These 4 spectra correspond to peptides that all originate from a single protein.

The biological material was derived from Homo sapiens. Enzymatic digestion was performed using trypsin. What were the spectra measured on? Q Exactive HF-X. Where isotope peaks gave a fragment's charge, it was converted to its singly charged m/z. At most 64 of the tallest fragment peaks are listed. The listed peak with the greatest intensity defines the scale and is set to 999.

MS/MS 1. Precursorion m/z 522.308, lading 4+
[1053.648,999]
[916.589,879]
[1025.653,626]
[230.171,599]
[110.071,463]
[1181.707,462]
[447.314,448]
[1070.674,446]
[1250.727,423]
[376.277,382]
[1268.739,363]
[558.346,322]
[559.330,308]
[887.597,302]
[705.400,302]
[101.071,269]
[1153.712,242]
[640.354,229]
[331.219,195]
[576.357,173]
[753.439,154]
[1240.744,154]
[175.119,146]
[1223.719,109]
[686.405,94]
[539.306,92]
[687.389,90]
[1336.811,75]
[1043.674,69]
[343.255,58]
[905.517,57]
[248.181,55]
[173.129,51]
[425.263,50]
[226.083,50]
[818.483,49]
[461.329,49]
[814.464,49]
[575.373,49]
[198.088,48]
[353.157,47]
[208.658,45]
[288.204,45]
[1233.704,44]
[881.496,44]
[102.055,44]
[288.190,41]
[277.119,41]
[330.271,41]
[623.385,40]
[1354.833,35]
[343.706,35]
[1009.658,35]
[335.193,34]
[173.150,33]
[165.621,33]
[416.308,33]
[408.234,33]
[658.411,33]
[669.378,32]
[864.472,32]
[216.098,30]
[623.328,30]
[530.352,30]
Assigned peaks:
376.277 → y_1+
447.314 → y_2+
576.357 → y_3+
705.400 → y_4+
818.483 → y_5+
905.517 → y_6+
343.255 → b_1+
559.330 → b_3+
916.589 → b_4+
1053.648 → b_5+
1181.707 → b_6+
1268.739 → b_7+
558.346 → y_3-H2O+
687.389 → y_4-H2O+
1250.727 → b_7-H2O+
416.308 → a_2+
1025.653 → a_5+
1153.712 → a_6+
1240.744 → a_7+
198.088 → QS-H2O internal
216.098 → QS internal
353.157 → HQS internal
623.385 → K(tmt)HQ internal
101.071 → imm. Q
102.055 → imm. E
110.071 → imm. H
230.171 → cleaved tag
Assignment: (tmt)-LTDK(tmt)HQSIEEAK(tmt) [0.99]

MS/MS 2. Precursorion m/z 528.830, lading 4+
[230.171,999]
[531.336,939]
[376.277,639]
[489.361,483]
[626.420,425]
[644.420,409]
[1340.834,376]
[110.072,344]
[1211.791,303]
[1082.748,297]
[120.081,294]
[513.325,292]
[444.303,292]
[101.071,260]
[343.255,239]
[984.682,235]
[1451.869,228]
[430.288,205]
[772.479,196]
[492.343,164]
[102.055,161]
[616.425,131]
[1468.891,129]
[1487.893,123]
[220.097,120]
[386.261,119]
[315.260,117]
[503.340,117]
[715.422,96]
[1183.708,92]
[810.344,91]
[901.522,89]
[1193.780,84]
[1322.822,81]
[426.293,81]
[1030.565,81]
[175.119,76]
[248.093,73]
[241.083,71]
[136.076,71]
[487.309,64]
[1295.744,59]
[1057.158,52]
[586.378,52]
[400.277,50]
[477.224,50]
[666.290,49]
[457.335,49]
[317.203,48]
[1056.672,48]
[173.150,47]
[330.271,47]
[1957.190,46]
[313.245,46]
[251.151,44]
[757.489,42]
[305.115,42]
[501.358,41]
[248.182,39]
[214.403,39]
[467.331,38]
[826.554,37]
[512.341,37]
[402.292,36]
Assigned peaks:
376.277 → y_1+
489.361 → y_2+
626.420 → y_3+
492.343 → y_4++
1082.748 → y_5+
1211.791 → y_6+
1340.834 → y_7+
1468.891 → y_8+
343.255 → b_1+
444.303 → b_2+
531.336 → b_3+
644.420 → b_4+
772.479 → b_5+
901.522 → b_6+
1030.565 → b_7+
1193.780 → y_6-H2O+
1322.822 → y_7-H2O+
1451.869 → y_8-NH3+
426.293 → b_2-H2O+
513.325 → b_3-H2O+
315.260 → a_1+
503.340 → a_3+
616.425 → a_4+
251.151 → HL internal
457.335 → VK(tmt) internal
586.378 → EVK(tmt) internal
715.422 → EEVK(tmt) internal
101.071 → imm. Q
102.055 → imm. E
110.072 → imm. H
230.171 → cleaved tag
Assignment: (tmt)-ITSLQEEVK(tmt)HLK(tmt) [0.99]

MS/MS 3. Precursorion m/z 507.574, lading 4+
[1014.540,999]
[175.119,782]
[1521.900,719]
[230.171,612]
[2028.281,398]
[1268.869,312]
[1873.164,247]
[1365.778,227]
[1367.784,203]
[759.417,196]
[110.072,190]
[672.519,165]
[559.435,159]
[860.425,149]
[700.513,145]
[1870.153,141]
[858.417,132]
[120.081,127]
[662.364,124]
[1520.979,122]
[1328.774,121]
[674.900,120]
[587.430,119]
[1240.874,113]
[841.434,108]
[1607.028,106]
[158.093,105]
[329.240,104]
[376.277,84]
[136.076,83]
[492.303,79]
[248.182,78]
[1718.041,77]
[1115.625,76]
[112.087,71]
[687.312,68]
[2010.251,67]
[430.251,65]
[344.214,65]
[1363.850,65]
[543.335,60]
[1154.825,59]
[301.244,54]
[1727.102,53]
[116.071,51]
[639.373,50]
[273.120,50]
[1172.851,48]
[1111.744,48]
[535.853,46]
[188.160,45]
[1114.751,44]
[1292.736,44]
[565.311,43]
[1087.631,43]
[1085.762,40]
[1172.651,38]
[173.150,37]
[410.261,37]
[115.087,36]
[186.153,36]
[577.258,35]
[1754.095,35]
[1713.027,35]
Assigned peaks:
175.119 → y_1+
565.311 → y_5+
662.364 → y_6+
759.417 → y_7+
587.430 → b_1+
700.513 → b_2+
1154.825 → b_4+
1268.869 → b_5+
1607.028 → b_9+
1754.095 → b_10+
158.093 → y_1-NH3+
559.435 → a_1+
672.519 → a_2+
1240.874 → a_5+
112.087 → imm. R-NH3
120.081 → imm. F
230.171 → cleaved tag
Assignment: (tmt)-K(tmt)IPK(tmt)NPPSGFVR [0.99]

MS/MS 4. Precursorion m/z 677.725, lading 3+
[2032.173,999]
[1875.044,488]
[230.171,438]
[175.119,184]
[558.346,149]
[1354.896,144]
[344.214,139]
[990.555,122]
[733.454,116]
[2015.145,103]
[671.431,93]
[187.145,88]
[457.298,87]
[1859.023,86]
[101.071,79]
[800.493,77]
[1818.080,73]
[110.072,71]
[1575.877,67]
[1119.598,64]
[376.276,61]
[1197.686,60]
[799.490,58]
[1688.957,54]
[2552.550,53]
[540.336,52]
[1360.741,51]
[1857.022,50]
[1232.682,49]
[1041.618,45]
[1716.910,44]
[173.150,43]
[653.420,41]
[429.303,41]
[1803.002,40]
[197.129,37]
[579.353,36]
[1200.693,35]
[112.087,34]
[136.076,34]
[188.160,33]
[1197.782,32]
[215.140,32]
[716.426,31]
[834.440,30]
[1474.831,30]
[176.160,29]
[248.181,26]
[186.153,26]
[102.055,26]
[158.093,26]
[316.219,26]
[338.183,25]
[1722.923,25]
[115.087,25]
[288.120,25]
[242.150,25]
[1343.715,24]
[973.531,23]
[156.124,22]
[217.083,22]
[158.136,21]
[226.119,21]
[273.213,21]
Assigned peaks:
175.119 → y_1+
733.454 → y_4+
990.555 → y_6+
1119.598 → y_7+
1232.682 → y_8+
1360.741 → y_9+
344.214 → b_1+
457.298 → b_2+
558.346 → b_3+
671.431 → b_4+
799.490 → b_5+
1041.618 → b_7+
158.093 → y_1-NH3+
716.426 → y_4-NH3+
973.531 → y_6-NH3+
1343.715 → y_9-NH3+
540.336 → b_3-H2O+
653.420 → b_4-H2O+
316.219 → a_1+
429.303 → a_2+
101.071 → imm. Q
102.055 → imm. E
112.087 → imm. R-NH3
230.171 → cleaved tag
Assignment: (tmt)-NLTLQLEQESNK(tmt)R [0.99]

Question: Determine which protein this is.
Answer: Rho-associated protein kinase 1 (ROCK1, Q13464).

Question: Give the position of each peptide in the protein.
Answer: ITSLQEEVKHLK (631-642), LTDKHQSIEEAK (698-709), NLTLQLEQESNKR (771-783), KIPKNPPSGFVR (1315-1326).

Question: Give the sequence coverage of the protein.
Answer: They cover 49 of 1354 residues (4%).